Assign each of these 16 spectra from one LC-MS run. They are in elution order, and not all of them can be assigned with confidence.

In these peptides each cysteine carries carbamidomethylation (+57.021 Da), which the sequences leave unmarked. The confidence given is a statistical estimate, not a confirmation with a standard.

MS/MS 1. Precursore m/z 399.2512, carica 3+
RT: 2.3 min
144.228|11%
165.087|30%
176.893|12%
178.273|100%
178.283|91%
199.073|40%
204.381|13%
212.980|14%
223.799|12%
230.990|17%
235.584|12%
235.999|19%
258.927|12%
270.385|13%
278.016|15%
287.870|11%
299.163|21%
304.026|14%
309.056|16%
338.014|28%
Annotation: no assignments
First choice: no reliable match

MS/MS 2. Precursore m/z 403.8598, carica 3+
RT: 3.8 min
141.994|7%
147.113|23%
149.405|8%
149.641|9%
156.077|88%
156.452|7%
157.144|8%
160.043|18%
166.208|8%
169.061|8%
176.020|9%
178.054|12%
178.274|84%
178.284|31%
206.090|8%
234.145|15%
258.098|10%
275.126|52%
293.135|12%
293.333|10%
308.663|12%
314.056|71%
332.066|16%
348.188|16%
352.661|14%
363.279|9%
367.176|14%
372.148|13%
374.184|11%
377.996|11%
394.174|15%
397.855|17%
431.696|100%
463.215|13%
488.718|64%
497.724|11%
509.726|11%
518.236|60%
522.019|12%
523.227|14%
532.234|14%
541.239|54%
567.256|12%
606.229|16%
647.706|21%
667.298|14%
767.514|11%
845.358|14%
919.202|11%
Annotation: 147.113 = y1 +K, 234.145 = y2 +S, 348.188 = y3 +N, 463.215 = y4 +D, 308.663 = b5++, 374.184 = b6++ +M, 431.696 = b7++ +D, 488.718 = b8++ +N, 532.234 = b9++ +S, 845.358 = b7-NH3, 523.227 = b9-H2O++, 397.855 = precursor-H2O+++
First choice: ERSRSMDNSK, fairly high, 85%

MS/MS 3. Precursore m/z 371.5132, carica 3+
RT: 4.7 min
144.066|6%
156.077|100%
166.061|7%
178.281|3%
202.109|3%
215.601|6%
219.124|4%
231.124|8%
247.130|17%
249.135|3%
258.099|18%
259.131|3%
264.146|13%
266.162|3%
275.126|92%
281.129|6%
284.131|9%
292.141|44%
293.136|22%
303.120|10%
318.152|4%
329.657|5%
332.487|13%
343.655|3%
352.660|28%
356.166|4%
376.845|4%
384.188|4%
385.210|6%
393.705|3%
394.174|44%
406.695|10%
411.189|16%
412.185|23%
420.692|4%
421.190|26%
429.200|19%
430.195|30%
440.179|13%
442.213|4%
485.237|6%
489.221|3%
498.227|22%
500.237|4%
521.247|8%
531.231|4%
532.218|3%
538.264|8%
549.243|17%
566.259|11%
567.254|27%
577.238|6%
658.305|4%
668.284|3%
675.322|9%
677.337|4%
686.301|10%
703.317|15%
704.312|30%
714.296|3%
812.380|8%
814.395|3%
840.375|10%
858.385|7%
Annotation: 675.322 = y5, 812.380 = y6 +H, 406.695 = y6++, 442.213 = y7++ +A, 521.247 = y9++ +SA, 549.243 = b6-NH3, 275.126 = b6-NH3++
First choice: ASAAHQDWAR, medium, 70%

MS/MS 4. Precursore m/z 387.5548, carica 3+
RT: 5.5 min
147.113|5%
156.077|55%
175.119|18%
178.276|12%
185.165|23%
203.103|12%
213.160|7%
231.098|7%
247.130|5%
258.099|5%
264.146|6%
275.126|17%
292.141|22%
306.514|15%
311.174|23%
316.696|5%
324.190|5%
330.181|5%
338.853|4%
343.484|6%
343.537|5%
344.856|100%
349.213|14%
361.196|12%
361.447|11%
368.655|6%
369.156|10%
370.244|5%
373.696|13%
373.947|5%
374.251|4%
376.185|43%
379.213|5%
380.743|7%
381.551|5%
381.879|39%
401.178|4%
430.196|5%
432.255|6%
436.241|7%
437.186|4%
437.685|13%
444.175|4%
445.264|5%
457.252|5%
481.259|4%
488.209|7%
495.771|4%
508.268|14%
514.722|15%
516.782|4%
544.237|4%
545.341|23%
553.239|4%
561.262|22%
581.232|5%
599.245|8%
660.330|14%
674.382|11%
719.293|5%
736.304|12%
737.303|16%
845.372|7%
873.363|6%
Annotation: no assignments
First choice: no confident match

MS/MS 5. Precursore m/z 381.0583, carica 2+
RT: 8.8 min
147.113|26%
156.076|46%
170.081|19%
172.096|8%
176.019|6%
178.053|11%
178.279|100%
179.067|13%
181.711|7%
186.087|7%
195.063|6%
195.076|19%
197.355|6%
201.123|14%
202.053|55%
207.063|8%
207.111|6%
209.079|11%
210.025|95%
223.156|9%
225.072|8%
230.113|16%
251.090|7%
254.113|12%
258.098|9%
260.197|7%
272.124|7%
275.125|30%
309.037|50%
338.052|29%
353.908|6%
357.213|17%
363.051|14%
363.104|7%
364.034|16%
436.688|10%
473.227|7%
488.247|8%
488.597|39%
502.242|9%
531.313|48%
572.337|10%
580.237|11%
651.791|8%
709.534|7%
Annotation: no assignments
First choice: unassigned

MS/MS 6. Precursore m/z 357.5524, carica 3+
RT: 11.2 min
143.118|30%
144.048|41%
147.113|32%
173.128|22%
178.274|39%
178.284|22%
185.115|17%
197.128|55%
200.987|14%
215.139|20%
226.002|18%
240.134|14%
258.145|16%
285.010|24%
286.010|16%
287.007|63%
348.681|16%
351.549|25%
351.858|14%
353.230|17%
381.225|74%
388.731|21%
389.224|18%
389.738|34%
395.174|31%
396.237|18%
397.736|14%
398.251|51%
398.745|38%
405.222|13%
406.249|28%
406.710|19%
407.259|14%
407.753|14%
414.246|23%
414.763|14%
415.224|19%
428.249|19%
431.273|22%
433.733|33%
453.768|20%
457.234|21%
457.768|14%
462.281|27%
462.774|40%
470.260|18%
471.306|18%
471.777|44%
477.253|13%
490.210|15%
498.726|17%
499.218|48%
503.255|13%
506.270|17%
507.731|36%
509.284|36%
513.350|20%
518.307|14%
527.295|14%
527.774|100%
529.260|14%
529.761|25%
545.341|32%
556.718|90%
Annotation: 147.113 = y1 +K, 431.273 = y3 +RQ, 414.763 = y6++ +RQL, 471.306 = y7++ +L, 527.295 = b4, 398.745 = b6++ +LR, 462.774 = b7++ +Q, 258.145 = y2-NH3, 414.246 = y3-NH3, 406.249 = y6-NH3++, 381.225 = b3-H2O, 509.284 = b4-H2O, 389.738 = b6-H2O++, 453.768 = b7-H2O++, 215.139 = a2, 351.549 = precursor-H2O+++, 398.251 = LRQ internal
First choice: ELRQLRQK, fairly high, 90%

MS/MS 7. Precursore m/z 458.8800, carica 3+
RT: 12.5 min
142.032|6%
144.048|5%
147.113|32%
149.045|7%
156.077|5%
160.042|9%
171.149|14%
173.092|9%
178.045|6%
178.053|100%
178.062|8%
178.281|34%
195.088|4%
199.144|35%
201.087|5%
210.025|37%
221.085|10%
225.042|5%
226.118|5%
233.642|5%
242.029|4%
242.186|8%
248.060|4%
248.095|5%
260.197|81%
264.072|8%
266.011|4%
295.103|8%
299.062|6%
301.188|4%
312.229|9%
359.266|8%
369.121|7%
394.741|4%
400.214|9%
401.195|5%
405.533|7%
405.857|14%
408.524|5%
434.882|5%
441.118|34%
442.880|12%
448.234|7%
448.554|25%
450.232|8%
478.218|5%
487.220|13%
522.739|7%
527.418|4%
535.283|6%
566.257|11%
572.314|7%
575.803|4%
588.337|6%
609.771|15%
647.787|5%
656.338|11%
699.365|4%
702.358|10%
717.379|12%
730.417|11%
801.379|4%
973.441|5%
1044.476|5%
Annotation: no assignments
First choice: unknown

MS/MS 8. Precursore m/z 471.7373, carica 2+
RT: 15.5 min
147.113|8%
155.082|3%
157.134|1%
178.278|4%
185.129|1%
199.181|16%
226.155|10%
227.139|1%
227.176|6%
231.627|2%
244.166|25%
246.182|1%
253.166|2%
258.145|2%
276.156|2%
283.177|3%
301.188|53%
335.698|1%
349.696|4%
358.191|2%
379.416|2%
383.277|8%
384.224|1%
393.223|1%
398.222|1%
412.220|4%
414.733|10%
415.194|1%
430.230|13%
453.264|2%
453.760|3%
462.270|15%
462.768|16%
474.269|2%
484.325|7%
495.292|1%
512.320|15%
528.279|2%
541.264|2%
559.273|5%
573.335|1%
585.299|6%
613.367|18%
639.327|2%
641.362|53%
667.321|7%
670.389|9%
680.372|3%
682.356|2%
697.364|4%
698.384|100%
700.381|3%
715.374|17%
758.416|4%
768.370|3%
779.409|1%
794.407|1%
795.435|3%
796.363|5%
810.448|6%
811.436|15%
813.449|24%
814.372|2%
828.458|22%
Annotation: 147.113 = y1 +K, 276.156 = y2 +E, 779.409 = y6, 667.321 = b5, 796.363 = b6 +E, 258.145 = y2-H2O, 639.327 = a5, 768.370 = a6
First choice: YARFEEK, very low, 25%
Looks chimeric with: ILREEGPK (2+, m/z 471.27): 227.176 = b2, 244.166 = y2, 301.188 = y3, 383.277 = b3, 430.230 = y4, 512.320 = b4, 559.273 = y5, 641.362 = b5, 698.384 = b6, 715.374 = y6, 795.435 = b7, 828.458 = y7

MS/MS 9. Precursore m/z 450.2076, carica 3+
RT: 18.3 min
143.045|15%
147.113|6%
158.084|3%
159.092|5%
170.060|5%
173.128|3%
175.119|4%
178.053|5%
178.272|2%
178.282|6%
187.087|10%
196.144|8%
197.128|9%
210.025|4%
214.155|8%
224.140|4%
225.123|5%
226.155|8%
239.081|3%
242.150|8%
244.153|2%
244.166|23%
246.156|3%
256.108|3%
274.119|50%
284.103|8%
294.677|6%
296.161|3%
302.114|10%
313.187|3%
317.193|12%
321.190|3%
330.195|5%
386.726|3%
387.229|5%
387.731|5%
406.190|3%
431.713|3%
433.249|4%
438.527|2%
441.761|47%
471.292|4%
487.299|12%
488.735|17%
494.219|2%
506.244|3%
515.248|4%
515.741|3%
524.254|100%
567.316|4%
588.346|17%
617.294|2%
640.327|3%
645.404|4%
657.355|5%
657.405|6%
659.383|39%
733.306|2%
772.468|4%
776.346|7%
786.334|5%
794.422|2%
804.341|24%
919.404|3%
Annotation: 147.113 = y1 +K, 244.166 = y2 +P, 431.713 = y7++, 488.735 = y8++ +N, 524.254 = y9++ +A, 617.294 = y10++ +W, 302.114 = b2 +DW, 226.155 = y2-H2O, 313.187 = y3-H2O, 515.248 = y9-H2O++, 515.741 = y9-NH3++, 284.103 = b2-H2O, 274.119 = a2, 159.092 = Imm-W
First choice: DWANQRCSSPK, fairly high, 95%

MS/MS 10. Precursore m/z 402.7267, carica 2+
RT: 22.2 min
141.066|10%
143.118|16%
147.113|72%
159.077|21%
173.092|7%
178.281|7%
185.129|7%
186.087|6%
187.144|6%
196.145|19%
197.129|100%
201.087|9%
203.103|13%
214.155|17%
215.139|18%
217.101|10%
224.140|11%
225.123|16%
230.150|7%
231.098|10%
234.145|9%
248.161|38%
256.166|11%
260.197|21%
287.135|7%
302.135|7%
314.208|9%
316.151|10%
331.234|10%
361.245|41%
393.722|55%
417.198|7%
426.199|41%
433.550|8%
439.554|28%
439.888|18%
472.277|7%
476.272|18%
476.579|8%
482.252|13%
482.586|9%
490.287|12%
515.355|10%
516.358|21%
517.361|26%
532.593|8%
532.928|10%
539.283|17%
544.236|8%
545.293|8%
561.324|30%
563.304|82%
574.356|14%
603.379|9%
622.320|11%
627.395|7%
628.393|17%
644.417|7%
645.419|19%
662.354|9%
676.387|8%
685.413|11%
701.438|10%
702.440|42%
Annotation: no assignments
First choice: unassigned

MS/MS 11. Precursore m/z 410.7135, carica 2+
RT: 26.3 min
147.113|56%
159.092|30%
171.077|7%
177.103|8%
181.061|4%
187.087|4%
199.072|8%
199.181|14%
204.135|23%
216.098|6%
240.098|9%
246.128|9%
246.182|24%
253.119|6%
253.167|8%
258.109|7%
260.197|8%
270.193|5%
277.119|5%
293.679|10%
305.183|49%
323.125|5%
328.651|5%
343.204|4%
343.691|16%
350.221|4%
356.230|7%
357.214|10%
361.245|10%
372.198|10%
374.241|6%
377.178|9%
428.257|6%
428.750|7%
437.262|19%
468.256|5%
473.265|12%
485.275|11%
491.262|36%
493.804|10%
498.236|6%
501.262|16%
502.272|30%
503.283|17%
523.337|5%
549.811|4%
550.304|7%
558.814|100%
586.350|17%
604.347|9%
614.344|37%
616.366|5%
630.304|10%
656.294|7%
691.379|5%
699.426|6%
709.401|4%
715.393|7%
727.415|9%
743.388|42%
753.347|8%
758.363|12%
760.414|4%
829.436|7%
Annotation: 147.113 = y1 +K, 204.135 = y2 +G, 305.183 = y3 +T, 491.262 = y4 +W, 604.347 = y5 +L, 691.379 = y6 +S, 199.072 = b2-H2O, 498.236 = b4-H2O, 159.092 = Imm-W
First choice: ESLWTGK, fairly high, 95%

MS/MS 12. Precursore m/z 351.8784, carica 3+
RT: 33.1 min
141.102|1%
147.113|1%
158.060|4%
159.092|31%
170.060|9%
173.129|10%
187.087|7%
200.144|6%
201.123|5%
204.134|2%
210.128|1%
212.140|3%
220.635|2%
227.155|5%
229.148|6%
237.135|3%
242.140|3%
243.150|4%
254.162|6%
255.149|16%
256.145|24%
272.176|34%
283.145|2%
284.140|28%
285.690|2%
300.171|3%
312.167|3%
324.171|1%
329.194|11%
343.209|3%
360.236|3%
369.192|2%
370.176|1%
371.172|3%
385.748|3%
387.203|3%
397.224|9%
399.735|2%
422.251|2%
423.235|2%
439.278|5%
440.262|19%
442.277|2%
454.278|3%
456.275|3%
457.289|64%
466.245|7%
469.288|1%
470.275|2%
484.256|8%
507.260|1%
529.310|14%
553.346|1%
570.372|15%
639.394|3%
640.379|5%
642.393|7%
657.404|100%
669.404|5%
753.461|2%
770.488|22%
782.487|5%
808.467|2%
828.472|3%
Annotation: no assignments
First choice: not identified

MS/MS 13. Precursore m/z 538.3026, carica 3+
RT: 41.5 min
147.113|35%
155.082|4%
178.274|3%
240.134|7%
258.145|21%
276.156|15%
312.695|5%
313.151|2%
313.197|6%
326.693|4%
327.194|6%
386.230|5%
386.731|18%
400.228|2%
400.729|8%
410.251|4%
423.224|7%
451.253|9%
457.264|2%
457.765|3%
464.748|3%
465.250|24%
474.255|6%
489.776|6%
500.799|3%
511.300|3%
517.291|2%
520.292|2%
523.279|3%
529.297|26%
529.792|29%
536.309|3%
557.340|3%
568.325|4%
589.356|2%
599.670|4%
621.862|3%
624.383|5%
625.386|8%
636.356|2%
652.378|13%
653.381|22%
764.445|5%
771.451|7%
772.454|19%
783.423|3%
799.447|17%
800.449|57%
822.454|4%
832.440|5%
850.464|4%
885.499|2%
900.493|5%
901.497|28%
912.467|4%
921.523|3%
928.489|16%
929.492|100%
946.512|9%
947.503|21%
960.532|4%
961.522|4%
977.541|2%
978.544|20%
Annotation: no assignments
First choice: unidentified

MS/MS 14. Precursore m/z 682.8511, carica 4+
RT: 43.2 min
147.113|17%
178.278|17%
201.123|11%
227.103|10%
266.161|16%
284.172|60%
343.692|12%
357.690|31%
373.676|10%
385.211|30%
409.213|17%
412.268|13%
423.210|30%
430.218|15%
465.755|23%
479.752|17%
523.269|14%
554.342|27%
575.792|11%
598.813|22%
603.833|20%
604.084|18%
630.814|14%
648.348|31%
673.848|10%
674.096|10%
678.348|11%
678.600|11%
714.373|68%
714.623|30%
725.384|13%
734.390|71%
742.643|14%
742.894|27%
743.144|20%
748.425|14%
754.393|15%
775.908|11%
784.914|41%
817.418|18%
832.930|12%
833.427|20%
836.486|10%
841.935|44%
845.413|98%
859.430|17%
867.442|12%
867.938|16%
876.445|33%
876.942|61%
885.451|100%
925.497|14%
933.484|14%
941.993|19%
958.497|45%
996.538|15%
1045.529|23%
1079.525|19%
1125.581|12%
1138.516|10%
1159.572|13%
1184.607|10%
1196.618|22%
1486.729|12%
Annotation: no assignments
First choice: none found
Seems to contain ions of: VQRAVCMLSNTTAVAEAWARLDHK (4+, m/z 682.60): 147.113 = y1, 284.172 = y2, 554.342 = b5, 714.373 = b6, 845.413 = b7, 925.497 = y7, 958.497 = b8, 996.538 = y8, 1045.529 = b9, 1125.581 = y9, 1159.572 = b10, 1196.618 = y10

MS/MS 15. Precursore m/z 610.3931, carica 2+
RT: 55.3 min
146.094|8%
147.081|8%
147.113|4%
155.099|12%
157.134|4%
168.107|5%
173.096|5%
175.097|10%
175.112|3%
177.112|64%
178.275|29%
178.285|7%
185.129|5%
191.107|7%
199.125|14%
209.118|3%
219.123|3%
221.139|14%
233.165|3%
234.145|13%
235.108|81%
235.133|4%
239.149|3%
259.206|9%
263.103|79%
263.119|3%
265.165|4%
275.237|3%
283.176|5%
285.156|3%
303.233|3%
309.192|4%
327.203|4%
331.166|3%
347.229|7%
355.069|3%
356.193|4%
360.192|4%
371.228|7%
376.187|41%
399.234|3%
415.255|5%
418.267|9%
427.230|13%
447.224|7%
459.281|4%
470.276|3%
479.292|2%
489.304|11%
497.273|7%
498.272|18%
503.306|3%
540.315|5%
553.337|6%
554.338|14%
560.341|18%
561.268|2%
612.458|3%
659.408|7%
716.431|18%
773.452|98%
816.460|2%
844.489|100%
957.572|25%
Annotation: no assignments
First choice: none found
Seems to contain ions of: DFLAGGVAAAISK (2+, m/z 610.34): 147.113 = y1, 234.145 = y2, 263.103 = b2, 347.229 = y3, 376.187 = b3, 418.267 = y4, 447.224 = b4, 489.304 = y5, 560.341 = y6, 561.268 = b6, 659.408 = y7, 716.431 = y8, 773.452 = y9, 844.489 = y10, 957.572 = y11

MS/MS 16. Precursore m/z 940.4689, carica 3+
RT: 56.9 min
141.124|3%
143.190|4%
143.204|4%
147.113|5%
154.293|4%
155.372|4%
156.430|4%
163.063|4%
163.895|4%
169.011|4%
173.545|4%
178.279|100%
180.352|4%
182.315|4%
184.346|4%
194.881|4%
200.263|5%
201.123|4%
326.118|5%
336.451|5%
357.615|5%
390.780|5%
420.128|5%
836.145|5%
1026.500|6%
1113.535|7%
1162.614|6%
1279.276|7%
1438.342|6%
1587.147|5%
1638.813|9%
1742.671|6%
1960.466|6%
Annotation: no assignments
First choice: not identified

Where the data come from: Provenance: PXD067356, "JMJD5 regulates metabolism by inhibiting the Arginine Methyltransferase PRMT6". Species listed for the study: Homo sapiens and Mus musculus. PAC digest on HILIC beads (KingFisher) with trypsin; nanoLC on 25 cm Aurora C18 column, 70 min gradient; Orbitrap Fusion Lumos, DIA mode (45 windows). The sample: genotype: JMJD5 wild type. The proteins had been digested by trypsin. The measurements used Orbitrap Fusion Lumos as the mass spectrometer and HCD for fragmentation.